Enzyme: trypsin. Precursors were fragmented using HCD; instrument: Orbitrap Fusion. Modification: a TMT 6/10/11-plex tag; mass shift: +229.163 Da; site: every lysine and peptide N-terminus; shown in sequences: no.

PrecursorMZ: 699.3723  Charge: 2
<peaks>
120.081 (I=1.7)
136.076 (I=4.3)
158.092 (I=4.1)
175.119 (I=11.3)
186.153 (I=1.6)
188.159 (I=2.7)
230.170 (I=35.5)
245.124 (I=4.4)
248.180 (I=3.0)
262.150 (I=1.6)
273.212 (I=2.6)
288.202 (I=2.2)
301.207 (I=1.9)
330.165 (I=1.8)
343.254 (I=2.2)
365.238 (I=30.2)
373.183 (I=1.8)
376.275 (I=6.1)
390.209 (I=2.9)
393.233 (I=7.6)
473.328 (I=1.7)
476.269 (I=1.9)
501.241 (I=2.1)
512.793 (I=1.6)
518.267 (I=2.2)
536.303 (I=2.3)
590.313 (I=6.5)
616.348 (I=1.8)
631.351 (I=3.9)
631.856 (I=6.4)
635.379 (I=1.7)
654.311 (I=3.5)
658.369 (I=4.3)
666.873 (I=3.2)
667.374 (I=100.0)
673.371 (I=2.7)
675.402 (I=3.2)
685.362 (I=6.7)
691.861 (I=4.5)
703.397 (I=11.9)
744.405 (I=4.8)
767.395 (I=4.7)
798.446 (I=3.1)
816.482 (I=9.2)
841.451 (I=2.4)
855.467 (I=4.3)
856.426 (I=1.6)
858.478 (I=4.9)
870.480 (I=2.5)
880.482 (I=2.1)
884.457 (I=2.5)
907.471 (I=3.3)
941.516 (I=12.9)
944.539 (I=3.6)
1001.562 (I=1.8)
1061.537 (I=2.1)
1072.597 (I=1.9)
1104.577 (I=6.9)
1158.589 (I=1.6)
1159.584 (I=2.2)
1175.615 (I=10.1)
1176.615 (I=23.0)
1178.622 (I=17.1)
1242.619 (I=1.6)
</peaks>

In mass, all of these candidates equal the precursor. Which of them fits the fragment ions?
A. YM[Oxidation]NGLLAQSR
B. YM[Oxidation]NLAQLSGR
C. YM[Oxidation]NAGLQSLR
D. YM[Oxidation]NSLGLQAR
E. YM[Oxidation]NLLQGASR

The answer is E, YM[Oxidation]NLLQGASR.

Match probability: 99%
Peak labels:
mz,ion
136.076,imm Y
158.092,y1-NH3+
175.119,y1+
230.170,cleaved tag
245.124,y2-NH3+
262.150,y2+
365.238,a1+
373.183,y4-NH3+
390.209,y4+
393.233,b1+
476.269,b2-CH4SO+
501.241,y5-NH3+
518.267,y5+
590.313,b3-CH4SO+
631.351,y6+
654.311,b3+
667.374,prec-CH4SO++
703.397,b4-CH4SO+
767.395,b4+
816.482,b5-CH4SO+
841.451,y8-NH3+
858.478,y8+
880.482,b5+
941.516,y9-CH4SO+
944.539,b6-CH4SO+
1001.562,b7-CH4SO+
1072.597,b8-CH4SO+